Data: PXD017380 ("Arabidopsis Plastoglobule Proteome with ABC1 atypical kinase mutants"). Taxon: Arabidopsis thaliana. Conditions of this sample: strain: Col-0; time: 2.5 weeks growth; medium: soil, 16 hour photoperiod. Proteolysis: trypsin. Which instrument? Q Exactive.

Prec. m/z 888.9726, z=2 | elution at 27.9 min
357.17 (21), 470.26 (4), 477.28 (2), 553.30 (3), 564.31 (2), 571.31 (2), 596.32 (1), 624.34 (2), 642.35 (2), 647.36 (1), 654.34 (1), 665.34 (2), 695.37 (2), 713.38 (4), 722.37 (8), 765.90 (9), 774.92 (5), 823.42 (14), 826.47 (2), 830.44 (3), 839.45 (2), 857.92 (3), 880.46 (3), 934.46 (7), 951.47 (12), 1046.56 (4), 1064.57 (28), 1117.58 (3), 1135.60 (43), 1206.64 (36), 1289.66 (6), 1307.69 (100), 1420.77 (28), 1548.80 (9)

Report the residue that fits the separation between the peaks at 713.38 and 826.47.
With a residue mass of 113.08, leucine or isoleucine (L/I) matches the gap of 113.09.

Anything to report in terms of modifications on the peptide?
The answer is no.

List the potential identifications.
- VEQITAALQTGTSSDKK 99%

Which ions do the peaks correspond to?
564.31 -> y5, 665.34 -> y6, 722.37 -> y7, 823.42 -> y8, 951.47 -> y9, 1064.57 -> y10, 1135.60 -> y11, 1206.64 -> y12, 1307.69 -> y13, 654.34 -> y13++, 1420.77 -> y14, 1548.80 -> y15, 774.92 -> y15++, 839.45 -> y16++, 470.26 -> b4, 571.31 -> b5, 642.35 -> b6, 713.38 -> b7, 826.47 -> b8, 934.46 -> y9-NH3, 1046.56 -> y10-H2O, 1117.58 -> y11-H2O, 1289.66 -> y13-H2O, 765.90 -> y15-H2O++, 830.44 -> y16-H2O++, 553.30 -> b5-H2O, 624.34 -> b6-H2O, 695.37 -> b7-H2O, 880.46 -> p-NH3++

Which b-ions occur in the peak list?
b4, b5, b6, b7 and b8.

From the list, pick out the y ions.
y5, y6, y7, y8, y9, y10, y11, y12, y13, y14, y15 and y16.